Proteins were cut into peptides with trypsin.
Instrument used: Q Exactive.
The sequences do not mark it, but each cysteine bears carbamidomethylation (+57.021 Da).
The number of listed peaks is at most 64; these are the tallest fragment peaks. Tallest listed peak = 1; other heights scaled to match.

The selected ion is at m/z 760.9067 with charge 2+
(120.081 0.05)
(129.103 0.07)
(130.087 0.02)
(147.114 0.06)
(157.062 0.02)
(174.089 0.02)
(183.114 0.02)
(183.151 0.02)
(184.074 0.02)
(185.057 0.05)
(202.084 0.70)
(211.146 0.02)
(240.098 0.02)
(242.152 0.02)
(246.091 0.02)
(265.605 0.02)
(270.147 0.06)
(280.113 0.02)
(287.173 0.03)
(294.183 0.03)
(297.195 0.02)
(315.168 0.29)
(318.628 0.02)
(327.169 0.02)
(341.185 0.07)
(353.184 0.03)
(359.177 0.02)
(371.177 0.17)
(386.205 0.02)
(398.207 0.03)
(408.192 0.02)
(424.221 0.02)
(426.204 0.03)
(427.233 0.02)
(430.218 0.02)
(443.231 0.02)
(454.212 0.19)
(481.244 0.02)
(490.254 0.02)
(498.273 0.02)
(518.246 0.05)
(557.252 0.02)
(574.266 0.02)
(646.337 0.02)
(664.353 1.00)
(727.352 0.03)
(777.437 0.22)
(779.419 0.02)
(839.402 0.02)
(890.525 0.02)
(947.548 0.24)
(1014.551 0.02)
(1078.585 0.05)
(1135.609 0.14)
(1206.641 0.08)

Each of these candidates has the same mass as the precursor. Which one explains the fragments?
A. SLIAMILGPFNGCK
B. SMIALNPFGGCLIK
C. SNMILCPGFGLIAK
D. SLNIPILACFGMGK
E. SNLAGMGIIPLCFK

SNLAGMGIIPLCFK, labeled E. Ion matches (b and y): 1 for A, 1 for B, 2 for C, 3 for D and 15 for E.

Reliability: near certain
Annotated peaks:
Imm-F: 120.081
y1-H2O: 129.103
y1-NH3: 130.087
y1: 147.114
a2: 174.089
internal IP-CO: 183.151
b2-H2O: 184.074
b2-NH3: 185.057
b2: 202.084
internal IP: 211.146
internal LAG: 242.152
internal GMG: 246.091
a3: 287.173
y2: 294.183
b3: 315.168
internal GMGI: 359.177
internal PLC: 371.177
b4: 386.205
b5-NH3: 426.204
b5: 443.231
y3: 454.212
internal PLCF: 518.246
b6: 574.266
y5: 664.353
b8-NH3: 727.352
y6: 777.437
y7: 890.525
y8: 947.548
y9: 1078.585
y10: 1135.609
y11: 1206.641